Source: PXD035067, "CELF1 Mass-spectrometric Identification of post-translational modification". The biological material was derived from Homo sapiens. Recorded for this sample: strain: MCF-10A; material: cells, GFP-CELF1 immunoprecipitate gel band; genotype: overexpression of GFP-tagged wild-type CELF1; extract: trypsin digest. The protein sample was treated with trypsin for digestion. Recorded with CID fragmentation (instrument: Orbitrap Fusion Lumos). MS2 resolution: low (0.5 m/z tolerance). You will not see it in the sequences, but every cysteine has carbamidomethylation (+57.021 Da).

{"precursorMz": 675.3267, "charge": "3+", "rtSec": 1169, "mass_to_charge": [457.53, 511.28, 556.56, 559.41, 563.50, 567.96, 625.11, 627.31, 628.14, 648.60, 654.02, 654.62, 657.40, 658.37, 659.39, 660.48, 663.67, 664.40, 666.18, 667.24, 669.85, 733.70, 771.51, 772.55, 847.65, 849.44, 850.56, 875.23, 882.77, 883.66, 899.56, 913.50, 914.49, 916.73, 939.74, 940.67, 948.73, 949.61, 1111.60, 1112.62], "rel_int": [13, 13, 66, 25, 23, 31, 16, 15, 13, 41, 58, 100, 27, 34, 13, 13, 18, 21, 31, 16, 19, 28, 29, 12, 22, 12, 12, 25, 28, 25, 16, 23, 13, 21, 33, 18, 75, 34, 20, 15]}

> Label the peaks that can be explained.
457.53 -> b8²⁺, 556.56 -> y10²⁺, 559.41 -> y5, 563.50 -> b10²⁺, 625.11 -> y11²⁺, 627.31 -> b11²⁺, 657.40 -> y6-NH3, 733.70 -> b13²⁺, 771.51 -> y7, 772.55 -> y7 iso1, 847.65 -> b15²⁺, 875.23 -> y16²⁺, 899.56 -> y8, 913.50 -> b8, 914.49 -> b8 iso1, 939.74 -> b17²⁺, 948.73 -> y17²⁺, 1111.60 -> y10, 1112.62 -> y10 iso1

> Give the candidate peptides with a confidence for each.
1) KM(+15.99)NGTLDHPDQPDLDAIK [near certain]

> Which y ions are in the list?
y5, y7, y8, y10, y11, y16 and y17.

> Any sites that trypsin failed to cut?
The missed-cleavage count is 1, with no cut after K1.